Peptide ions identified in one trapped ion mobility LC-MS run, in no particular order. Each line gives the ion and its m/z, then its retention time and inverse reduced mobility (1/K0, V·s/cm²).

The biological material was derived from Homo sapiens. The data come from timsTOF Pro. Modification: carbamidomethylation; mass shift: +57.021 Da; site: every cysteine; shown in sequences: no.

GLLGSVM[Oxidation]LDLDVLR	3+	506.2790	37.5	0.819
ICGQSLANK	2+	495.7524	20.3	0.835
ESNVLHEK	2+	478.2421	1.1	0.812
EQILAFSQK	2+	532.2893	45.6	0.877
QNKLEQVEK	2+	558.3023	13.3	0.912
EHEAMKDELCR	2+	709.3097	19.7	0.944
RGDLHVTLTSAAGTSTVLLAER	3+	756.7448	60.7	0.955
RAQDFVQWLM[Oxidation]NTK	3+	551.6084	65.6	0.788
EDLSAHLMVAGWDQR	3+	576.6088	63.6	0.821
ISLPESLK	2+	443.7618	48.8	0.802
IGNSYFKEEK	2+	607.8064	26.1	0.922
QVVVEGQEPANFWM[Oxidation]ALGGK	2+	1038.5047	79.0	1.170
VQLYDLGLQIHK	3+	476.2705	61.7	0.792
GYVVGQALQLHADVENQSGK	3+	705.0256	53.8	0.906
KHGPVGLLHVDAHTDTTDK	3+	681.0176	27.9	0.867
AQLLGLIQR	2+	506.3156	59.7	0.875
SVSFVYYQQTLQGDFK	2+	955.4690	74.4	1.151
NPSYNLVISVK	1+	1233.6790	56.3	1.281
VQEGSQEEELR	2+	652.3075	23.4	0.941
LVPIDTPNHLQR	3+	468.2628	40.7	0.800
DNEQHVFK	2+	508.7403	15.7	0.844
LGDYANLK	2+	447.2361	33.6	0.789
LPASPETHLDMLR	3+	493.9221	51.6	0.842
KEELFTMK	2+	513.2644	33.6	0.842
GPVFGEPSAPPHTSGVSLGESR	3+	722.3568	50.8	0.894
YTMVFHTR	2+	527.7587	33.1	0.872
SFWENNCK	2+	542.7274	33.3	0.864
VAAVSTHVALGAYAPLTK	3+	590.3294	56.0	0.900
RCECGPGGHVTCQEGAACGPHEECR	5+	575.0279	20.6	0.852
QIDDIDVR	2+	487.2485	36.4	0.851
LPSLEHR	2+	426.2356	16.2	0.808
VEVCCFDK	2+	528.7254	33.7	0.847
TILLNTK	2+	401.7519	33.2	0.767
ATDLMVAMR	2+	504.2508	47.5	0.847
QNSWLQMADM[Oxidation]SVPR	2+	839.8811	49.1	1.118
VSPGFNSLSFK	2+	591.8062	55.8	0.899
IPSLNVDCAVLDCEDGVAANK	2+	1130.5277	71.6	1.220
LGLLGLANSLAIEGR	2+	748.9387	89.1	1.026